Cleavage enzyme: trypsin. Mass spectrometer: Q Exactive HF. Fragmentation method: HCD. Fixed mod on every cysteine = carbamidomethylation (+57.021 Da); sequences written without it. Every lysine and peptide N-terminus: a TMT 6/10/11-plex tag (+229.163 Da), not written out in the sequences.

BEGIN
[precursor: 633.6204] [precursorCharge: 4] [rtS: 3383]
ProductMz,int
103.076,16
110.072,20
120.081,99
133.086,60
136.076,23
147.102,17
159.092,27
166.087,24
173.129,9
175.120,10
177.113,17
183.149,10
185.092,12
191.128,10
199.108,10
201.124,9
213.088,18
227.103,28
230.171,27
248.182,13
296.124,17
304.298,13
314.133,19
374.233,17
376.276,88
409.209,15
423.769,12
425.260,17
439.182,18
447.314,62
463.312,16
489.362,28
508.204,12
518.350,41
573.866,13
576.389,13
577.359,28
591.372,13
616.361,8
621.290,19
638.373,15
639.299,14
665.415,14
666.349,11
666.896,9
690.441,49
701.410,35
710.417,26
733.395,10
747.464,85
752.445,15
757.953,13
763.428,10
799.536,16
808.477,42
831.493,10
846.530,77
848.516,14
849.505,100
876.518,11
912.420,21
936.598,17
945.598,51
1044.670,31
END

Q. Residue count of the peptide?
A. Length: 20 residues.

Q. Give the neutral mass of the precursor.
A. Result 2530.452 Da; calc: (m/z − 1.00728) × 4.

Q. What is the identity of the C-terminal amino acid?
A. The residue is lysine (K).

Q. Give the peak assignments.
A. 376.276 [y1], 447.314 [y2], 518.350 [y3], 665.415 [y4], 752.445 [y5], 849.505 [y6], 425.260 [y6(2+)], 577.359 [b3], 690.441 [b4], 747.464 [b5], 846.530 [b6], 945.598 [b7], 1044.670 [b8], 831.493 [y6-H2O], 173.129 [int. SL-CO], 185.092 [int. PS], 199.108 [int. PE-CO], 201.124 [int. SL], 213.088 [int. PD], 227.103 [int. PE], 296.124 [int. PES-H2O], 314.133 [int. PES], 409.209 [int. VPDP], 439.182 [int. PDPE], 639.299 [int. PDPESL], 120.081 [imm(F)], 230.171 [cleaved tag]

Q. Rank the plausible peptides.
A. SFLIGVVVPDPESLPSFAAK [high]

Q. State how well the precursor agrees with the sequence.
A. By calculation the m/z is 633.6186, which means an error of +2.9 ppm.

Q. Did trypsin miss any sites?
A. No missed sites.

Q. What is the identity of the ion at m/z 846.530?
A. The signal at m/z 846.530 corresponds to b6, namely the first 6 residues (SFLIGV), charge 1+.